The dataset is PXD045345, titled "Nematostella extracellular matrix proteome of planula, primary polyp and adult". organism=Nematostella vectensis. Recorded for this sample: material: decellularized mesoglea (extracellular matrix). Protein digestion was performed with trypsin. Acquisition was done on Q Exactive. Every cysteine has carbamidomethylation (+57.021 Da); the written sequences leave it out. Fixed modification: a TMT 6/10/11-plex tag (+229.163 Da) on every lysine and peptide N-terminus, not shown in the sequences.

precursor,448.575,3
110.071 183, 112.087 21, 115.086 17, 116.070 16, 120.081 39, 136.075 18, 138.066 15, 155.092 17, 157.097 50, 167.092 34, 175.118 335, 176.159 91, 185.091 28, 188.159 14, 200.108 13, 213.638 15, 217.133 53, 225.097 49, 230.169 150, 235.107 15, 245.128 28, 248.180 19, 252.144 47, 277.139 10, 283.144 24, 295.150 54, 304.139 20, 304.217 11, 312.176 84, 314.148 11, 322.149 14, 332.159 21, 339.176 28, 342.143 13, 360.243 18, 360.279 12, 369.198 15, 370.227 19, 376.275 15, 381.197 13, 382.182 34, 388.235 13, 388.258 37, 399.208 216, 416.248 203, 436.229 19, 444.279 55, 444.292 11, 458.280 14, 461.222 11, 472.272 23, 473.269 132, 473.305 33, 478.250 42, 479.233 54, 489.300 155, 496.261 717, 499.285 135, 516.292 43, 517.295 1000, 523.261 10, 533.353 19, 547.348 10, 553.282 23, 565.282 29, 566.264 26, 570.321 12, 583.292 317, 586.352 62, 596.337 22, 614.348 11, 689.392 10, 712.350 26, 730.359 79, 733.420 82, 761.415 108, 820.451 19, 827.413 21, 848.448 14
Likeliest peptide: WTPFSPSHR
Posterior probability: 99%
Close rivals: none in contention
Formula: C60[13C]4H91N16[15N]O15
Theoretical neutral mass: 1342.6985 Da
Explained intensity: 84%
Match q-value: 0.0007
Measured neutral mass: 1342.703 Da
Annotated peaks:
110.071,H immonium
112.087,R-NH3 immonium
120.081,F immonium
157.097,SP-CO internal
175.118,y1
185.091,SP internal
200.108,y3^2
217.133,PF-CO internal
225.097,SH internal
230.169,intact tag
235.107,FS internal
245.128,PF internal
283.144,y5-H2O^2
295.150,y2-NH3
304.139,PSH-H2O internal
312.176,y2
314.148,PFS-H2O internal
322.149,PSH internal
332.159,PFS internal
381.197,y3-H2O
382.182,y3-NH3
388.258,a1
399.208,y3
416.248,b1
478.250,y4-H2O
479.233,y4-NH3
489.300,a2
496.261,y4
499.285,b2-H2O
517.295,b2
565.282,y5-H2O
566.264,y5-NH3
583.292,y5
586.352,a3
596.337,b3-H2O
614.348,b3
712.350,y6-H2O
730.359,y6
733.420,a4
761.415,b4
820.451,a5
827.413,y7
848.448,b5